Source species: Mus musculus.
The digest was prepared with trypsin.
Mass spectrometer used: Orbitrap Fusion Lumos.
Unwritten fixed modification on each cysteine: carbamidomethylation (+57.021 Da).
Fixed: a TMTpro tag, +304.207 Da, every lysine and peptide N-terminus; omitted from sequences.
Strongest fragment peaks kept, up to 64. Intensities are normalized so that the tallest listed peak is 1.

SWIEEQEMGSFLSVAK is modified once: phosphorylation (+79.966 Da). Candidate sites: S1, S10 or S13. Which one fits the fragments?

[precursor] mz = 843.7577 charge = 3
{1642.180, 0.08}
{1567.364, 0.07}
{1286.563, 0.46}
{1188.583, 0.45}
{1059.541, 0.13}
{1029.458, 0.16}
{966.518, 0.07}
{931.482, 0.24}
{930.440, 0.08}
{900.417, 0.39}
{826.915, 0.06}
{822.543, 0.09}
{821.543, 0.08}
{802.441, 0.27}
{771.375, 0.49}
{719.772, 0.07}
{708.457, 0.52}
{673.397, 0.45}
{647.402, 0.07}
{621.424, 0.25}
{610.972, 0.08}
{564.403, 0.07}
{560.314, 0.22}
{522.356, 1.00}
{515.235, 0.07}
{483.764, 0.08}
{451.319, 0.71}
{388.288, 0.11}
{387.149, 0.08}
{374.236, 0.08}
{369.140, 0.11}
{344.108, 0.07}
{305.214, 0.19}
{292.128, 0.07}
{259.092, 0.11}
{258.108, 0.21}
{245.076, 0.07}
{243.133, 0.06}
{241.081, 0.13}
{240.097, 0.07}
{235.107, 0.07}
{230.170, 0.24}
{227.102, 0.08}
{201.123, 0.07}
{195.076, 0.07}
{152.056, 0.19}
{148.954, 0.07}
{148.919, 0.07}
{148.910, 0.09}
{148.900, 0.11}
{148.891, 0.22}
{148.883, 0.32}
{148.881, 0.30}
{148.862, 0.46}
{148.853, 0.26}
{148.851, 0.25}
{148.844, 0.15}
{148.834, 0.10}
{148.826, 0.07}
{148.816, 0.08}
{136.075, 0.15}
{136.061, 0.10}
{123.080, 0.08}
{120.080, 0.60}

It is on S1, making the peptide S(ph)WIEEQEMGSFLSVAK. b3 at 771.375, b4 at 900.417 and b7 at 1286.563 will fit S1 but will not fit S10. The assignment to S1 agrees with y4 at 708.457, b3 at 771.375 and b7 at 1286.563, while the assignment to S13 does not.

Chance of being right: 99%
Annotation:
451.319  y1
522.356  y2
621.424  y3
708.457  y4
821.543  y5
771.375  b3
900.417  b4
1029.458  b5
1286.563  b7
560.314  b2-H3PO4
673.397  b3-H3PO4
802.441  b4-H3PO4
931.482  b5-H3PO4
1059.541  b6-H3PO4
1188.583  b7-H3PO4
201.123  int. LS
235.107  int. SF
240.097  int. EQ-H2O
241.081  int. EE-H2O
243.133  int. IE
258.108  int. EQ
259.092  int. EE
292.128  int. GSF
369.140  int. EEQ-H2O
387.149  int. EEQ
120.080  immonium F
305.214  cleaved tag
822.543  y5 isotope